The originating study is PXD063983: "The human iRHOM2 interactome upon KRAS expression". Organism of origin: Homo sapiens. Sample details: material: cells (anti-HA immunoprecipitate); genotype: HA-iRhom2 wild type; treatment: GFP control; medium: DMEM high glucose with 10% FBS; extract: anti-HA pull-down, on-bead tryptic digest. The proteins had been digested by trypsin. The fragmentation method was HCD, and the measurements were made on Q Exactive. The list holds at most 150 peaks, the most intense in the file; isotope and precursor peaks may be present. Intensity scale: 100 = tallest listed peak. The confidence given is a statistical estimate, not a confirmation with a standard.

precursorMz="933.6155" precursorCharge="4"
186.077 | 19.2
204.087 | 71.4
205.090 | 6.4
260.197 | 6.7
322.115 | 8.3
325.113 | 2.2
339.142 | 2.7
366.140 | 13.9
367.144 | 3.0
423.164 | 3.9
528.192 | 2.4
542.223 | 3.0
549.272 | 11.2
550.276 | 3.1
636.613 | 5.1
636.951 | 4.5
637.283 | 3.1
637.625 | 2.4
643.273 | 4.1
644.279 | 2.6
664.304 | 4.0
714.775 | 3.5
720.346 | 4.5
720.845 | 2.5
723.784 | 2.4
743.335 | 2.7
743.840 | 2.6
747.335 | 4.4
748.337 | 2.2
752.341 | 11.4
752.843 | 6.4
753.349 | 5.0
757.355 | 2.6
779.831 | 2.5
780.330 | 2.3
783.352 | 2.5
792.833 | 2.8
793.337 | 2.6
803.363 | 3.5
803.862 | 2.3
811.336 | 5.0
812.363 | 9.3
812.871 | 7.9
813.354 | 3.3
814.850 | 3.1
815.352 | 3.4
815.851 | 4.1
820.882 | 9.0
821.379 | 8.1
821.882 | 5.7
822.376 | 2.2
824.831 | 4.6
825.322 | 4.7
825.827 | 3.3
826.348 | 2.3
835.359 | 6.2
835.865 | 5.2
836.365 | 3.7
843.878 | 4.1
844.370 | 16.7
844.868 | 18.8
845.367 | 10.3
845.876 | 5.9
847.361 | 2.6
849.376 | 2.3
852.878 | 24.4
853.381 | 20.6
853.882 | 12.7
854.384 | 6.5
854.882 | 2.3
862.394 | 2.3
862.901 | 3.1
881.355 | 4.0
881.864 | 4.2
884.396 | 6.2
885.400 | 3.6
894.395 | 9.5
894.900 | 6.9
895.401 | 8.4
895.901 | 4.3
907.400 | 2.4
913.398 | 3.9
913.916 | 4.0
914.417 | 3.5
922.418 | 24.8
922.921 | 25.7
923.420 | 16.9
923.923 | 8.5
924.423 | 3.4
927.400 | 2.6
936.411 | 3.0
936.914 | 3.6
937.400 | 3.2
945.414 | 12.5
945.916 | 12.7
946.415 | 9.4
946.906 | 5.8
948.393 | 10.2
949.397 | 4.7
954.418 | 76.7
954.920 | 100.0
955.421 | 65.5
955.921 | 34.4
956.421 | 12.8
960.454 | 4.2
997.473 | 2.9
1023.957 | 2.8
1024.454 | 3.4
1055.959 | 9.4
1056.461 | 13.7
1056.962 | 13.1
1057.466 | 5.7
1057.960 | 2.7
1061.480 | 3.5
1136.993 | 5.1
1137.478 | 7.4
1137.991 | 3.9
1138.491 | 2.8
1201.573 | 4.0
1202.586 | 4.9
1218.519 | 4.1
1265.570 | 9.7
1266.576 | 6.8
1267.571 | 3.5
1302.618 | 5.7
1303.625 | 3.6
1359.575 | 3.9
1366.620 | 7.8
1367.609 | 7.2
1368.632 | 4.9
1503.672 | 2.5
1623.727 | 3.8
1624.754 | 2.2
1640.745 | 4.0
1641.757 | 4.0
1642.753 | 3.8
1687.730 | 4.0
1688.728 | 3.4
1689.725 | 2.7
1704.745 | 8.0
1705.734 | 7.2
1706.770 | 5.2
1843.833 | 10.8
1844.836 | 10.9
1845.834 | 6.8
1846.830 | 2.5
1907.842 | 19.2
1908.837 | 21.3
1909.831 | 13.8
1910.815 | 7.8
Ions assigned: y2 260.20, y4 549.27, y5 664.30, y6 811.34, y7 948.39, y8 1061.48, y10 1265.57, y11 1366.62, y12 1503.67, y12 2+ 752.34, b3 339.14, b13 2+ 779.83, y6-CH4SO 747.34, y7-CH4SO 884.40, y10-CH4SO 1201.57, y11-CH4SO 1302.62, y12-CH4SO 2+ 720.35, y12-H2O 2+ 743.34, b3-NH3 322.12, b4-NH3 423.16, b12-NH3 2+ 714.78, ox HexNAc-H2O 186.08, ox HexNAc 204.09, ox HexHexNAc 366.14, ox Hex2HexNAc 528.19, Y1 3+ 636.61, Y0 2+ 852.88, Y1 2+ 954.42, Y2 2+ 1055.96, Y3 2+ 1136.99, Y0 1704.75, Y1 1907.84, ox HexNAc isotope 205.09, ox HexHexNAc isotope 367.14, y4 isotope 550.28, Y1 3+ isotope 636.95, Y1 3+ 2nd isotope 637.28, y12-CH4SO 2+ isotope 720.85, y12-H2O 2+ isotope 743.84, y6-CH4SO isotope 748.34, y12 2+ isotope 752.84, y12 2+ 2nd isotope 753.35, b13 2+ isotope 780.33, Y0 2+ isotope 853.38, Y0 2+ 2nd isotope 853.88, Y0 2+ 3rd isotope 854.38, y7-CH4SO isotope 885.40, y7 isotope 949.40, Y1 2+ isotope 954.92, Y1 2+ 2nd isotope 955.42, Y1 2+ 3rd isotope 955.92, Y2 2+ isotope 1056.46, Y2 2+ 2nd isotope 1056.96, Y2 2+ 3rd isotope 1057.47, y10-CH4SO isotope 1202.59, y10 isotope 1266.58, y10 2nd isotope 1267.57, y11-CH4SO isotope 1303.63, Y0 isotope 1705.73, Y1 isotope 1908.84, Y1 2nd isotope 1909.83
Match: SN[Glycan:HexNAc2Hex10]HTGFLHM[Oxidation]DC[Carbamidomethyl]EIK
Estimated probability: 0.90
Precursor error: +1.7 ppm; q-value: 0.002; Protein match: Inactive rhomboid protein 2 (RHBDF2, Q6PJF5); Protein positions: 583-596; Observed mass: 3730.433 Da